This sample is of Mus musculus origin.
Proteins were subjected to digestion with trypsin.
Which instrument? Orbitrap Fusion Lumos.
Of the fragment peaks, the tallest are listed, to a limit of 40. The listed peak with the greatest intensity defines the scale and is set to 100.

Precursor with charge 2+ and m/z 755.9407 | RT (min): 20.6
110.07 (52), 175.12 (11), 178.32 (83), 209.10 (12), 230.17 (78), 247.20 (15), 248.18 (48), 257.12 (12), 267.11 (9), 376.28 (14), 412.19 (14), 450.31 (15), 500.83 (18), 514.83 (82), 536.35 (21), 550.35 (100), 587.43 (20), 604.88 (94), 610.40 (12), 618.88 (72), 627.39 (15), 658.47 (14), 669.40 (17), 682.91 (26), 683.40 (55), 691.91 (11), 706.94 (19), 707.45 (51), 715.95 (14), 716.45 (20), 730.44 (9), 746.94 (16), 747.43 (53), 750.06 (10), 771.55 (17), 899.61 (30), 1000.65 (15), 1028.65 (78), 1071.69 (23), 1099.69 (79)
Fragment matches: 412.19: y3+ +HQQ; 587.43: b1+ +[+229.1629]-K[+229.1629]; 658.47: b2+ +A; 771.55: b3+ +L; 899.61: b4+ +Q; 450.31: b4++; 1028.65: b5+ +E; 514.83: b5++; 1099.69: b6+ +A; 550.35: b6++; 618.88: b7++ +H; 682.91: b8++ +Q; 257.12: y2-H2O+; 1000.65: a5+; 1071.69: a6+; 746.94: parent-H2O++; 747.43: parent-NH3++; 209.10: internal AH; 110.07: immonium H; 230.17: tag ion
Candidates, best first:
  [+229.1629]-K[+229.1629]ALQEAHQQ (confidence 0.99)
PTMs: a TMT 6/10/11-plex tag on the N-terminus and a TMT 6/10/11-plex tag on K1
Elemental formula: C60[13C]8H113N17[15N]2O19
Monoisotopic mass: 1509.8669 Da
Precursor error: -0.0 ppm
Share of listed intensity explained: 60%
Neutral mass: 1509.867 Da
Order not fixed by the main ion series: none